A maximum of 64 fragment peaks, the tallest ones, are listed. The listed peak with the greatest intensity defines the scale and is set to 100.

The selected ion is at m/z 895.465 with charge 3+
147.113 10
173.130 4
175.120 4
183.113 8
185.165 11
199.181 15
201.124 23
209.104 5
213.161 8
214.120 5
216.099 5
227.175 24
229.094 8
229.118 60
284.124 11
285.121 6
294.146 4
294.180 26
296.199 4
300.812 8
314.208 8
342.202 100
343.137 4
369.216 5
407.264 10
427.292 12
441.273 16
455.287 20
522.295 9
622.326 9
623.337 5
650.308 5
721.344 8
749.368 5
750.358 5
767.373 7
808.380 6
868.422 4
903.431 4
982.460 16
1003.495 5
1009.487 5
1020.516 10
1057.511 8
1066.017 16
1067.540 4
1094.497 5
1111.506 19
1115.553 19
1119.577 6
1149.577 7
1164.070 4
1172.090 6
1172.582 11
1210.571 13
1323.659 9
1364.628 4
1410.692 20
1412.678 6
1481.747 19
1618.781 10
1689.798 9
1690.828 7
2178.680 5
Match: IDILVNNGGVAHASLVENTNMDIFK, 0.99
Formula: C117H190N32O38S
Theoretical neutral mass: 2683.3640 Da
Bond coverage: 17 of 24
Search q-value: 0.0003
Taxon: Rattus norvegicus
Neutral mass: 2683.373 Da
Order not shown by the fragments: I1-D2, N6-A11, N20-M21
Explained peaks:
147.113 → y1
185.165 → internal-LV-28
199.181 → internal-IL-28
201.124 → a2
209.104 → internal-AH
213.161 → internal-LV
214.120 → internal-VN
216.099 → internal-NT
227.175 → internal-IL
229.094 → internal-NN
229.118 → b2
294.180 → y2
314.208 → a3
342.202 → b3
343.137 → internal-NNGG
407.264 → y3
427.292 → a4
441.273 → internal-DILV
455.287 → b4
522.295 → y4
749.368 → y6-18
750.358 → y6-17
767.373 → y6
868.422 → y7
982.460 → y8
1057.511 → y20-17^2
1066.017 → y20^2
1111.506 → y9
1115.553 → y21^2
1172.090 → y22^2
1172.582 → y22^2 M+1
1210.571 → y10
1323.659 → y11
1410.692 → y12
1481.747 → y13
1618.781 → y14

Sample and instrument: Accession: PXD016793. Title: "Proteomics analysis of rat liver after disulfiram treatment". Sample source (organism): Rattus norvegicus. Sample details: strain: Sprague-Dawley; material: liver; treatment: none (standard diet alone); dose: 0 mg/kg body weight; medium: standard diet; time: 12 weeks. Protein cleavage by trypsin. Precursors were fragmented using HCD; instrument: Q Exactive.